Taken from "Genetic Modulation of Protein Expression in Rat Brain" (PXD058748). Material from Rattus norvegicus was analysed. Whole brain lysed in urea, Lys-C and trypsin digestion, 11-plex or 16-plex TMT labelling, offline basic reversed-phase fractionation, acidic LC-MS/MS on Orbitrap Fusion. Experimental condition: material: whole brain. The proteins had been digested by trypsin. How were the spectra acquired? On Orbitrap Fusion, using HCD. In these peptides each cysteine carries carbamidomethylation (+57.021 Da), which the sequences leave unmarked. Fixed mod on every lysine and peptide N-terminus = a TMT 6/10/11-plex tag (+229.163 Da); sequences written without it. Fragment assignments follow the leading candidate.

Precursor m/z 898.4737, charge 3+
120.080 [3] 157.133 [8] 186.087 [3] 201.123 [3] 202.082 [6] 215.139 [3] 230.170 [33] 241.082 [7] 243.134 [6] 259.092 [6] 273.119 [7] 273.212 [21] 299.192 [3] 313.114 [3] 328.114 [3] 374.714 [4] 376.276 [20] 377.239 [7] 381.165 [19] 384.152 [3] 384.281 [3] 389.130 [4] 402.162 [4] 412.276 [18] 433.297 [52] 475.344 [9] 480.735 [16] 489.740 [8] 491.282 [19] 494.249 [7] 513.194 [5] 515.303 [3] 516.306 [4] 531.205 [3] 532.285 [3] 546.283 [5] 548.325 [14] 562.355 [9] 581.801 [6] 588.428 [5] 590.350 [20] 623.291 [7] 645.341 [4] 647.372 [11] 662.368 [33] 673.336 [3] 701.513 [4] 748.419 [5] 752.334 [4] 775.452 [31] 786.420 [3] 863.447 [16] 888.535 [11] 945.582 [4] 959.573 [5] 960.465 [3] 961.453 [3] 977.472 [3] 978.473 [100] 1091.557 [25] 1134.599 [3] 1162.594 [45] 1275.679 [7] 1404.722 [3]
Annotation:
  978.473 b7
  433.297 y2
  1162.594 b9
  230.170 intact tag
  662.368 y4
  775.452 y5
  1091.557 b8
  376.276 y1
  590.350 b3
  491.282 b2
  863.447 b6
  548.325 y3
  888.535 y6
  647.372 b4
  562.355 a3
  273.119 int(SNA)
  241.082 int(EE-H2O)
  1275.679 b10
  377.239 b1
  243.134 int(IE)
  202.082 int(SN)
  259.092 int(EE)
  748.419 b5
  959.573 y7
  389.130 int(GTDD)
  402.162 int(ESNA)
  186.087 int(NA)
  1404.722 b11
  215.139 int(IE-CO)
  961.453 b7-NH3
  1134.599 a9
  120.080 F immonium
  960.465 b7-H2O
Putative IDs:
1) FNVGTDDIAIEESNAIINDGK - 0.99
Theoretical neutral mass: 2692.3961 Da; Mass error: +1.2 ppm; Matched intensity: 73%; From protein: Neurexin-1 (Nrxn1, Q63372); Position in protein: 1214-1234; Organism: Rattus norvegicus; Observed mass: 2692.399 Da